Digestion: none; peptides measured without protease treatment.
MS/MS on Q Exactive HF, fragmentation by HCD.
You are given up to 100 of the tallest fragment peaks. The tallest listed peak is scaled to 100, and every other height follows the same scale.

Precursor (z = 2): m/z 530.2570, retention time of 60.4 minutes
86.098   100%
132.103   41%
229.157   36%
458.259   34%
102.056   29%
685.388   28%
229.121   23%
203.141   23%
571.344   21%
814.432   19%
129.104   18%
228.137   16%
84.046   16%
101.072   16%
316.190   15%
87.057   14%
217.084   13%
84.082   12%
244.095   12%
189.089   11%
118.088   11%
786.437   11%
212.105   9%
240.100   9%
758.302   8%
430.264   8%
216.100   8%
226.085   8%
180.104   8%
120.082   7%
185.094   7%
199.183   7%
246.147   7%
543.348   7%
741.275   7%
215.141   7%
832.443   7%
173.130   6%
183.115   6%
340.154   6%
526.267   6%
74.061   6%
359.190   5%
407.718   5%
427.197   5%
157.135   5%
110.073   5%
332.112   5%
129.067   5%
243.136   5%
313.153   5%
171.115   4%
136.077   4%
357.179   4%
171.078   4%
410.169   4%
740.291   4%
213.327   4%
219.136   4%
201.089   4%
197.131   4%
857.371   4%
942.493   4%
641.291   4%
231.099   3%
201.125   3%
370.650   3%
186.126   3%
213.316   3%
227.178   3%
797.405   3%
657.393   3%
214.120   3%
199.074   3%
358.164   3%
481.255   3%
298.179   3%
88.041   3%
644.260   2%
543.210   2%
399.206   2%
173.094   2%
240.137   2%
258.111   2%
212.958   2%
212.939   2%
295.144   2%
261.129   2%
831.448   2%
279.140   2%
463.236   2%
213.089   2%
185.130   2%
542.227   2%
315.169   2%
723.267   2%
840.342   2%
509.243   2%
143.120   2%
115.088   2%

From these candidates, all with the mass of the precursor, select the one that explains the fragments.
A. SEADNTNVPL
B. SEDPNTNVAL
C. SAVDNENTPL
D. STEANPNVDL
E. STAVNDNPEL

Answer: B

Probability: 99%
Fragment annotation:
| m/z | ion |
|---|---|
| 86.098 | imm L/I |
| 132.103 | y1 |
| 102.056 | imm E |
| 203.141 | y2 |
| 84.046 | imm E-H2O |
| 87.057 | imm N |
| 217.084 | b2 |
| 189.089 | a2 |
| 758.302 | b7 |
| 741.275 | b7-NH3 |
| 526.267 | int(PNTNV) |
| 74.061 | imm T |
| 427.197 | int(PNTN) |
| 332.112 | b3 |
| 313.153 | int(PNT) |
| 740.291 | b7-H2O |
| 857.371 | b8 |
| 199.074 | b2-H2O |
| 88.041 | imm D |
| 644.260 | b6 |
| 543.210 | b5 |
| 295.144 | int(PNT-H2O) |
| 185.130 | y2-H2O |
| 315.169 | int(TNV) |
| 840.342 | b8-NH3 |